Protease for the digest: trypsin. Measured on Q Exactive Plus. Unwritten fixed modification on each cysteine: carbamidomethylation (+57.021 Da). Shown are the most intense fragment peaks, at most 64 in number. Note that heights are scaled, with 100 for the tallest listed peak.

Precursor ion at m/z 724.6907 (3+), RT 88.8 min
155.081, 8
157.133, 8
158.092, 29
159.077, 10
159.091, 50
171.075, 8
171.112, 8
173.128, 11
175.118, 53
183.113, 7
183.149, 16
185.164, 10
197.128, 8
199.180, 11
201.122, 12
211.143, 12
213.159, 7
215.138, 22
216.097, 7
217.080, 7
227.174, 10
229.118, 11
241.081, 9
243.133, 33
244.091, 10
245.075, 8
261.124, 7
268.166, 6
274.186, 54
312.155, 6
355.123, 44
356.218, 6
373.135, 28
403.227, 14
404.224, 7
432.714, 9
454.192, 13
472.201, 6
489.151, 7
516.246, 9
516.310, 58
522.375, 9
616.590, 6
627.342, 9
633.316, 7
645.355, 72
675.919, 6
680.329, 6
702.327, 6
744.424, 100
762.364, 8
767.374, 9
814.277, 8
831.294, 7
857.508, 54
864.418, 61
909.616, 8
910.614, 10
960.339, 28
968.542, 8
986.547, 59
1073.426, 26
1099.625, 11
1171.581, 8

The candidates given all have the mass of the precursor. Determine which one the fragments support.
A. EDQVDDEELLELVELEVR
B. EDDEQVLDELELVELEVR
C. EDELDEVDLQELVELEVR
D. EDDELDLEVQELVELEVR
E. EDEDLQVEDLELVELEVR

A, namely EDQVDDEELLELVELEVR. The matched b and y ions number 15 for A, 12 for B, 9 for C, 10 for D and 12 for E.

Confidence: secure
Matched peaks: y1 = 175.118 | y2 = 274.186 | y3 = 403.227 | y4 = 516.310 | y5 = 645.355 | y6 = 744.424 | y7 = 857.508 | y8 = 986.547 | y9 = 1099.625 | b2 = 245.075 | b3 = 373.135 | b4 = 472.201 | b7 = 831.294 | b8 = 960.339 | b9 = 1073.426 | y1-NH3 = 158.092 | y5-H2O = 627.342 | y8-H2O = 968.542 | b3-H2O = 355.123 | b4-H2O = 454.192 | b7-NH3 = 814.277 | a2 = 217.080 | internal-LV-CO = 185.164 | internal-LL-CO = 199.180 | internal-VE-CO = 201.122 | internal-LV = 213.159 | internal-EL-CO = 215.138 | internal-DQ-CO = 216.097 | internal-LL = 227.174 | internal-VE = 229.118 | internal-EL = 243.133 | internal-DQ = 244.091 | internal-ELL = 356.218